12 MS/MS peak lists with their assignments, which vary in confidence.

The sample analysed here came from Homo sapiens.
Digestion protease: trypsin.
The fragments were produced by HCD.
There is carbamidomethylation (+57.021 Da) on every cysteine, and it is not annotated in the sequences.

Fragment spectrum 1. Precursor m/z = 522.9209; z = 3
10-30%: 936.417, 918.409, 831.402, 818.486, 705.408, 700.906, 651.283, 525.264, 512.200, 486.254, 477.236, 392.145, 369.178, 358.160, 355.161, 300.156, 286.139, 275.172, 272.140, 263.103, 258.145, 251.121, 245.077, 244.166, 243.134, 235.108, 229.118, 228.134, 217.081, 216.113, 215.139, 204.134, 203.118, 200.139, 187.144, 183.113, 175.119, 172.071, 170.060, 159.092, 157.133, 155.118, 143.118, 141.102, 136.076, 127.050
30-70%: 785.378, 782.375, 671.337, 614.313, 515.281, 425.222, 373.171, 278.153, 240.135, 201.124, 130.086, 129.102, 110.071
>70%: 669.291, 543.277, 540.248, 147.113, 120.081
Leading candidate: KEDLGAGNLEDFMK
Confidence: confident, 99%
Runners-up: none
Peak labels: 120.081 -> immonium F, 669.291 -> y5, 147.113 -> y1, 543.277 -> b5, 540.248 -> y4, 129.102 -> y1-H2O, 278.153 -> y2, 785.378 -> b8, 130.086 -> y1-NH3, 240.135 -> b2-H2O, 782.375 -> y6, 614.313 -> b6, 425.222 -> y3, 201.124 -> internal DL-CO, 373.171 -> b3, 671.337 -> b7, 515.281 -> a5, 200.139 -> internal NL-CO, 392.145 -> internal EDF, 525.264 -> b5-H2O, 486.254 -> b4, 235.108 -> internal DF-CO, 172.071 -> internal GN, 245.077 -> internal ED, 215.139 -> internal LE-CO, 651.283 -> y5-H2O, 228.134 -> internal NL, 263.103 -> internal DF, 243.134 -> internal LE, 358.160 -> internal EDL, 936.417 -> y8-NH3, 229.118 -> internal DL, 258.145 -> b2, 355.161 -> b3-H2O, 272.140 -> b5 2+, 217.081 -> internal ED-CO, 286.139 -> internal DLG

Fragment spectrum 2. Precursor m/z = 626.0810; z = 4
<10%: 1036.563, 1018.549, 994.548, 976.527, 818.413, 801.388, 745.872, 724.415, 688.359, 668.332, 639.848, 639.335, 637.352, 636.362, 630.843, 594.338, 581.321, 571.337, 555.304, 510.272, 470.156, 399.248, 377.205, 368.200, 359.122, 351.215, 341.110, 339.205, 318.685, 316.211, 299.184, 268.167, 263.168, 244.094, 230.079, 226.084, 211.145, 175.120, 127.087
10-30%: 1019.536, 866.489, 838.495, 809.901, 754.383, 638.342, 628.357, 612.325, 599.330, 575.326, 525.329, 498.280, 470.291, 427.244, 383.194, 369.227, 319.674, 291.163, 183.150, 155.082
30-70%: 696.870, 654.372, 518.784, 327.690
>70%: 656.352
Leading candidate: RAAQATGPLQDNELPGLDERPPR
Confidence: confident, 99%
Runners-up: none
Peak labels: 656.352 -> b7, 518.784 -> y9 2+, 696.870 -> y12 2+, 654.372 -> y5, 327.690 -> y5 2+, 369.227 -> y3, 383.194 -> internal PGLD, 575.326 -> y10 2+, 427.244 -> b4, 498.280 -> b5, 754.383 -> y13 2+, 599.330 -> b6, 866.489 -> b9, 809.901 -> y14-NH3 2+, 638.342 -> b7-H2O, 183.150 -> internal PL-CO, 525.329 -> y4, 628.357 -> a7, 319.674 -> b7-H2O 2+, 1019.536 -> y9-NH3, 838.495 -> a9, 291.163 -> b6-H2O 2+, 155.082 -> internal GP, 571.337 -> a6, 630.843 -> y11-H2O 2+, 359.122 -> internal DNE, 377.205 -> b8 2+, 581.321 -> b6-H2O, 244.094 -> internal QD, 299.184 -> b3, 745.872 -> y13-NH3 2+, 318.685 -> y5-H2O 2+, 994.548 -> b10, 339.205 -> internal PLQ, 1018.549 -> y9-H2O, 637.352 -> y5-NH3, 636.362 -> y5-H2O, 818.413 -> y14 2+, 175.120 -> y1, 211.145 -> internal PL, 510.272 -> y9-NH3 2+, 268.167 -> internal GPL, 639.848 -> y11 2+, 368.200 -> b8-H2O 2+, 1036.563 -> y9, 688.359 -> y12-NH3 2+, 263.168 -> y4 2+, 127.087 -> internal GP-CO, 230.079 -> internal DN, 341.110 -> internal DNE-H2O, 351.215 -> y3-H2O, 399.248 -> a4

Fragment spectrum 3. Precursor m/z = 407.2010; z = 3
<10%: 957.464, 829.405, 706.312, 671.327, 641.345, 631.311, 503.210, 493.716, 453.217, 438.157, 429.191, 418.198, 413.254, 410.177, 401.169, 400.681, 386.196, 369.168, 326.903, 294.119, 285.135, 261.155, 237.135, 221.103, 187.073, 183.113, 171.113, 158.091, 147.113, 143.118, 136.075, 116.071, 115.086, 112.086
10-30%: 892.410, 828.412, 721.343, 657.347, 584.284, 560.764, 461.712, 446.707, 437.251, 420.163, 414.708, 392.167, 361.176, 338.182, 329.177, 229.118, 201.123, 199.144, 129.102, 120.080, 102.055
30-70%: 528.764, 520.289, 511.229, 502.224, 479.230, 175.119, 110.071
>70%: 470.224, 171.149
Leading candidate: VVEGNHM[Oxidation]VYR
Confidence: confident, 99%
Runners-up: none
Peak labels: 171.149 -> a2, 479.230 -> y8-CH4SO 2+, 511.229 -> y8 2+, 502.224 -> y8-H2O 2+, 520.289 -> y4-CH4SO, 110.071 -> immonium H, 528.764 -> y9-CH4SO 2+, 175.119 -> y1, 446.707 -> y7 2+, 560.764 -> y9 2+, 414.708 -> y7-CH4SO 2+, 437.251 -> y3, 584.284 -> y4, 199.144 -> b2, 102.055 -> immonium E, 329.177 -> y5-CH4SO 2+, 361.176 -> y5 2+, 828.412 -> y7-CH4SO, 201.123 -> internal VE-CO, 338.182 -> y2, 229.118 -> internal VE, 657.347 -> y5-CH4SO, 892.410 -> y7, 721.343 -> y5, 136.075 -> immonium Y, 418.198 -> y6 2+, 386.196 -> y6-CH4SO 2+, 410.177 -> internal M[Oxidation]VY, 158.091 -> y1-NH3, 112.086 -> immonium R-NH3, 187.073 -> internal EG

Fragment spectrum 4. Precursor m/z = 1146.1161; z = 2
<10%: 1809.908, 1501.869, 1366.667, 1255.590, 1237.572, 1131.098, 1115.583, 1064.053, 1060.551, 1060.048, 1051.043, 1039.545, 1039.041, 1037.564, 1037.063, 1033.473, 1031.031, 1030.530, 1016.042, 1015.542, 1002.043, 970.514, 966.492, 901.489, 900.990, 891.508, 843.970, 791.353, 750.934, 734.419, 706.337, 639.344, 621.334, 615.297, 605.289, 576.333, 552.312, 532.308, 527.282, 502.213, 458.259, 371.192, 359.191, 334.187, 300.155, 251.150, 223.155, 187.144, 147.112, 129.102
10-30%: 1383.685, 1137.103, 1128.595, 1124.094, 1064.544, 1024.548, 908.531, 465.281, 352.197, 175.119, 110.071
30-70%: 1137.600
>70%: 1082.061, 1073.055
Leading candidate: TIHLSSIRPPRLEGENTQDK
Confidence: confident, 99%
Runners-up: none
Peak labels: 1073.055 -> b19 2+, 1137.600 -> precursor-NH3 2+, 352.197 -> b3, 1137.103 -> precursor-H2O 2+, 908.531 -> b8, 1383.685 -> y12, 1064.544 -> b19-NH3 2+, 110.071 -> immonium H, 465.281 -> b4, 750.934 -> b13 2+, 791.353 -> y7, 1031.031 -> y18-NH3 2+ isotope, 843.970 -> b15 2+, 1016.042 -> b18 2+ isotope, 251.150 -> internal IH, 901.489 -> b16 2+ isotope, 1030.530 -> y18-NH3 2+, 1039.545 -> y18 2+ isotope, 1015.542 -> b18 2+, 552.312 -> b5, 734.419 -> b7-H2O, 900.990 -> b16 2+, 223.155 -> internal IH-CO, 1064.053 -> b19-H2O 2+, 605.289 -> y5, 300.155 -> internal LEG, 621.334 -> b6-H2O, 1809.908 -> y16-NH3, 891.508 -> b8-NH3, 187.144 -> a2, 1033.473 -> y9, 129.102 -> y1-H2O, 147.112 -> y1, 1366.667 -> y12-NH3, 970.514 -> y17 2+, 334.187 -> b3-H2O, 1039.041 -> y18 2+, 639.344 -> b6

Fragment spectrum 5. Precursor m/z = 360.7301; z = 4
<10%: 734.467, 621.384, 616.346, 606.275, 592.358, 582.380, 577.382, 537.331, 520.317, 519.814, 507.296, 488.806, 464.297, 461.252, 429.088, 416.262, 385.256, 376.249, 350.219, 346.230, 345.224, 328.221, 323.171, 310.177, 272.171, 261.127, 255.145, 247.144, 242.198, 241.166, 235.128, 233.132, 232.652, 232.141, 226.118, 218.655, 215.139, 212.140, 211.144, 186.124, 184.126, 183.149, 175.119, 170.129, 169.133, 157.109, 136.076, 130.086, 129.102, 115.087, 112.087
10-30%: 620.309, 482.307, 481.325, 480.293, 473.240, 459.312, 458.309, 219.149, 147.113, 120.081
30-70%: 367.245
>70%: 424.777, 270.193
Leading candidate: RLPPQPIRPLPR
Confidence: confident, 99%
Runners-up: none
Peak labels: 424.777 -> y7 2+, 270.193 -> b2, 367.245 -> b3, 482.307 -> y4, 480.293 -> y8-NH3 2+, 175.119 -> y1, 242.198 -> a2, 226.118 -> internal PQ, 184.126 -> b3 2+, 183.149 -> internal LP-CO, 157.109 -> y1-H2O, 350.219 -> b3-NH3, 323.171 -> internal PPQ, 621.384 -> y5-NH3, 488.806 -> y8 2+, 255.145 -> y2-NH3, 734.467 -> y6-NH3, 577.382 -> internal PIRPL, 416.262 -> y7-NH3 2+, 520.317 -> b9-NH3 2+ isotope, 592.358 -> b5, 519.814 -> b9-NH3 2+, 112.087 -> immonium R-NH3, 537.331 -> y9 2+, 464.297 -> b4, 376.249 -> y6 2+, 232.652 -> b4 2+, 211.144 -> internal LP, 272.171 -> y2, 385.256 -> y3

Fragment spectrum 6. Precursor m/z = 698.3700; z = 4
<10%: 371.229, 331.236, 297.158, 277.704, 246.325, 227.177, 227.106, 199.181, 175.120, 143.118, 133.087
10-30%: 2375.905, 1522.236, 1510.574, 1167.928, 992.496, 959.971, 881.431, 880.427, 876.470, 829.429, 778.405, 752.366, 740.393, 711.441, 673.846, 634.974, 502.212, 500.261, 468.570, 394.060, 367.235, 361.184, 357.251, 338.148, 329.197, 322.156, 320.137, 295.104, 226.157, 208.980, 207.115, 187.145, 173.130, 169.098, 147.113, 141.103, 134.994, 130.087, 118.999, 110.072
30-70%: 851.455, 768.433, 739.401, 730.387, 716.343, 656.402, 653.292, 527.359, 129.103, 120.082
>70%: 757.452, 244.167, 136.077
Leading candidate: IQFHNVKPEYLDAYN[Deamidated]SLTEAVLPK
Confidence: tentative, 50%
Runners-up: IQFHNVKPEYLDAYNSLTEAVLPK isolated at M+1 [tentative, 40%]
Peak labels, taking the likeliest candidate: 757.452 -> y7, 136.077 -> immonium Y, 244.167 -> y2, 656.402 -> y6, 120.082 -> immonium F, 527.359 -> y5, 739.401 -> b6, 129.103 -> y1-H2O, 110.072 -> immonium H, 226.157 -> y2-H2O, 147.113 -> y1, 778.405 -> b13 2+, 357.251 -> y3, 130.087 -> y1-NH3

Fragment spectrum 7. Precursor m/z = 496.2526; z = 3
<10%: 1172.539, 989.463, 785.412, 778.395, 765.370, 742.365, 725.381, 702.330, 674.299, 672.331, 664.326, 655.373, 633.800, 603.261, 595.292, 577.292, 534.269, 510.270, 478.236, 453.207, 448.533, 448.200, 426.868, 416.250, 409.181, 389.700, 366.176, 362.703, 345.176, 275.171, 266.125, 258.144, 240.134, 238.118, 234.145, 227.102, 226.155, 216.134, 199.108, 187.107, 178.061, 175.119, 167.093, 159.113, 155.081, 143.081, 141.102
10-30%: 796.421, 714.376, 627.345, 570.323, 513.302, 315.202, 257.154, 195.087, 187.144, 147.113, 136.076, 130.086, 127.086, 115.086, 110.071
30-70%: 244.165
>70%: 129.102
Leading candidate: VSKQ[Deamidated]EEASGGPTAPK
Confidence: confident, 98%
Runners-up: none
Peak labels: 129.102 -> y1-H2O, 244.165 -> y2, 627.345 -> y7, 147.113 -> y1, 714.376 -> y8, 257.154 -> y5 2+, 315.202 -> b3, 513.302 -> y5, 570.323 -> y6, 130.086 -> y1-NH3, 226.155 -> y2-H2O, 702.330 -> b6, 785.412 -> y9, 345.176 -> internal SKQ[Deamidated], 416.250 -> y4, 159.113 -> a2, 1172.539 -> b12, 187.107 -> b2

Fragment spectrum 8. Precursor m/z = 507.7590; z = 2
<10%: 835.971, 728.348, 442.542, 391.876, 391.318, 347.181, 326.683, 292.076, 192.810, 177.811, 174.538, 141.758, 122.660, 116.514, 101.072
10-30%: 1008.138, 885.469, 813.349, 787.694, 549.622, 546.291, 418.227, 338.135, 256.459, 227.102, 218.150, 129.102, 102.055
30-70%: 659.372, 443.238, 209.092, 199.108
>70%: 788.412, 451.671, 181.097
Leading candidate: [Acetyl]-SPELQAEAK
Confidence: confident, 99%
Runners-up: none
Peak labels: 788.412 -> y7, 443.238 -> y8 2+, 209.092 -> b2-H2O, 659.372 -> y6, 199.108 -> a2, 546.291 -> y5, 102.055 -> a1, 218.150 -> y2, 885.469 -> y8, 418.227 -> y4, 129.102 -> y1-H2O, 227.102 -> b2, 338.135 -> b3-H2O, 101.072 -> immonium Q

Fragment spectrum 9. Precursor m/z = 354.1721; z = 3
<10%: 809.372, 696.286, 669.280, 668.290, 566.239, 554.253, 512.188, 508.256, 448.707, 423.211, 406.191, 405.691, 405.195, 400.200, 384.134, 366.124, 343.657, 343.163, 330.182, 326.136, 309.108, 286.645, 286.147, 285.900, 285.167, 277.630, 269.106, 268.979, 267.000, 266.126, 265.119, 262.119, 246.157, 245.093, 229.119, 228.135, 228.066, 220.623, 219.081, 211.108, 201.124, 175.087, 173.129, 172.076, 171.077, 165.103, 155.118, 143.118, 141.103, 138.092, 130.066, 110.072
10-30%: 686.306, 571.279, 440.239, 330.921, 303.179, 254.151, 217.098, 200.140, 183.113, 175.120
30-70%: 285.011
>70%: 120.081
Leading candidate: FNLDMHQR
Confidence: confident, 99%
Runners-up: none
Peak labels: 120.081 -> immonium F, 686.306 -> y5, 440.239 -> y3, 571.279 -> y4, 303.179 -> y2, 200.140 -> internal NL-CO, 175.120 -> y1, 286.147 -> y4 2+, 220.623 -> y3 2+, 110.072 -> immonium H, 269.106 -> internal MH, 262.119 -> b2, 228.135 -> internal NL, 245.093 -> b2-NH3, 343.657 -> y5 2+, 669.280 -> y5-NH3, 448.707 -> y7-NH3 2+, 201.124 -> internal LD-CO, 400.200 -> y6 2+, 285.167 -> y2-H2O, 229.119 -> internal LD, 266.126 -> internal HQ, 423.211 -> y3-NH3, 554.253 -> y4-NH3, 343.163 -> internal NLD, 384.134 -> internal DMH, 668.290 -> y5-H2O, 277.630 -> y4-NH3 2+

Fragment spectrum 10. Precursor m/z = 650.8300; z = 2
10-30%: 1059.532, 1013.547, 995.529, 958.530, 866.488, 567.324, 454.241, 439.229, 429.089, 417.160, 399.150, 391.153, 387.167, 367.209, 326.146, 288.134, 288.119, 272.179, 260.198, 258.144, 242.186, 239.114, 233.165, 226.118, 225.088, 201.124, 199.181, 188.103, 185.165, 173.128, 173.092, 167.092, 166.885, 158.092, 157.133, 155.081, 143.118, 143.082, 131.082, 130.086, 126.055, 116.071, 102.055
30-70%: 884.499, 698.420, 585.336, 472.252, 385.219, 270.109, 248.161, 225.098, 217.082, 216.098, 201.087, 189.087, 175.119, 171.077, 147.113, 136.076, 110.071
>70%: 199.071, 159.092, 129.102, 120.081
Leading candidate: N[Deamidated]TAEWLLSHTK
Confidence: confident, 99%
Runners-up: none
Peak labels: 129.102 -> y1-H2O, 199.071 -> b2-H2O, 159.092 -> immonium W, 110.071 -> immonium H, 472.252 -> y4, 270.109 -> b3-H2O, 698.420 -> y6, 585.336 -> y5, 385.219 -> y3, 884.499 -> y7, 147.113 -> y1, 248.161 -> y2, 189.087 -> a2, 201.087 -> internal AE, 217.082 -> b2, 225.098 -> internal SH, 130.086 -> y1-NH3, 367.209 -> y3-H2O, 1013.547 -> y8, 173.092 -> internal TA, 326.146 -> internal SHT, 239.114 -> internal HT, 454.241 -> y4-H2O, 201.124 -> internal LS, 417.160 -> b4, 439.229 -> internal LSHT, 387.167 -> internal AEW, 995.529 -> y8-H2O, 399.150 -> b4-H2O, 155.081 -> internal TA-H2O, 102.055 -> immonium E, 567.324 -> y5-H2O, 288.119 -> b3, 866.488 -> y7-H2O, 173.128 -> internal LS-CO

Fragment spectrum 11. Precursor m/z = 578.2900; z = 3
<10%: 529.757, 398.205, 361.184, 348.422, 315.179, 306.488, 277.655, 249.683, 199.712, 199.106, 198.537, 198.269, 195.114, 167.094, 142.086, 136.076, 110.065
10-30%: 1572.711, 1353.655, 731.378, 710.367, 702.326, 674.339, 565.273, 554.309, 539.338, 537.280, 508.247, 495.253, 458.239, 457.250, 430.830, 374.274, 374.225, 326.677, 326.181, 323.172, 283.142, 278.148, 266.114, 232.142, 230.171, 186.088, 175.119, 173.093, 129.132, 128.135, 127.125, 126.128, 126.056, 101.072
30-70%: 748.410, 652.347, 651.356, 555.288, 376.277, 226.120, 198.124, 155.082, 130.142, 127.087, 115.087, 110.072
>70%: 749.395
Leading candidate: PQGPPQQGGHPPPPQ[Deamidated]GR
Confidence: fairly confident, 90%
Runners-up: none
Peak labels: 749.395 -> y7, 110.072 -> immonium H, 652.347 -> y6, 226.120 -> b2, 555.288 -> y5, 198.124 -> a2, 458.239 -> y4, 232.142 -> y2, 323.172 -> internal PPQ, 278.148 -> y5 2+, 1353.655 -> y13, 101.072 -> immonium Q, 175.119 -> y1, 283.142 -> b3, 565.273 -> internal PPQQGG, 266.114 -> b3-NH3, 326.677 -> y6 2+, 361.184 -> y3

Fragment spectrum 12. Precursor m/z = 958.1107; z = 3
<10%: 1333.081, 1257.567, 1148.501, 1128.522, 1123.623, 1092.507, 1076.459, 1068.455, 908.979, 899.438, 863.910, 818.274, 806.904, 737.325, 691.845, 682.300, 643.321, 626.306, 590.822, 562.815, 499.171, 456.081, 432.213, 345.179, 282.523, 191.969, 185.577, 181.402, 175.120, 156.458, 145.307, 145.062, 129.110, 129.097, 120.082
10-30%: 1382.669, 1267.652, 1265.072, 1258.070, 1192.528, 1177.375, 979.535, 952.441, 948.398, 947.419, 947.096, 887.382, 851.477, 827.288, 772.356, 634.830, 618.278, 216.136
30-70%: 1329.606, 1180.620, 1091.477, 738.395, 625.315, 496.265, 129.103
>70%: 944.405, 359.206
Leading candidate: SKESGENSEQANTQDSGGSQLLEHPSR
Confidence: confident, 99%
Runners-up: none
Peak labels: 359.206 -> y3, 496.265 -> y4, 738.395 -> y6, 625.315 -> y5, 1180.620 -> y11, 952.441 -> precursor-NH3 3+, 1382.669 -> y13, 1267.652 -> y12, 1258.070 -> b24 2+ isotope, 216.136 -> b2, 851.477 -> y7, 948.398 -> b9, 1192.528 -> y22 2+, 618.278 -> b6, 979.535 -> y8, 590.822 -> y11 2+, 432.213 -> b4, 1257.567 -> b24 2+, 691.845 -> y13 2+, 1076.459 -> b10, 175.120 -> y1, 737.325 -> b14-NH3 2+, 345.179 -> b3, 145.062 -> internal SG